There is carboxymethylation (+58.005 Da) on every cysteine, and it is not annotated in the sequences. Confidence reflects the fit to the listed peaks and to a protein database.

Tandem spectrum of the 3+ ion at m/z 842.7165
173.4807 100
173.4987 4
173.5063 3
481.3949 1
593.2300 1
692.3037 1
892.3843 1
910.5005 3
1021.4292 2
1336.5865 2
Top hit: KM[+15.9949]ESDLTQLQSEVEEAVQECR (90%)
Modified residues: oxidation on M2
Molecular formula: C101H168N28O43S2
Monoisotopic mass: 2525.1261 Da
Precursor mass error: +0.6 ppm
Matched intensity: 6%
Cleavages seen: 5 of 20
Stretches of unproven order: K1-Q10, S11-V13, E15-A16, Q18-R21
Peak identities:
593.2300  y4
692.3037  y5
892.3843  y7
1021.4292  y8
1336.5865  y11

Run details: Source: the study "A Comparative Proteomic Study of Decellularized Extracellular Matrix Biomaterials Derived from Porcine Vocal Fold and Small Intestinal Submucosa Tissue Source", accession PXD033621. The specimen is from Sus scrofa. The study compares the proteomes of decellularized extracellular matrix (dECM) biomaterials from two porcine tissue sources. Native vocal fold tissue, vocal fold dECM, and a commercial small intestinal submucosa dECM were each analysed in six runs. Recorded for this sample: material: vocal fold; treatment: decellularized. Proteins were digested with trypsin. Acquisition was done on Orbitrap Fusion.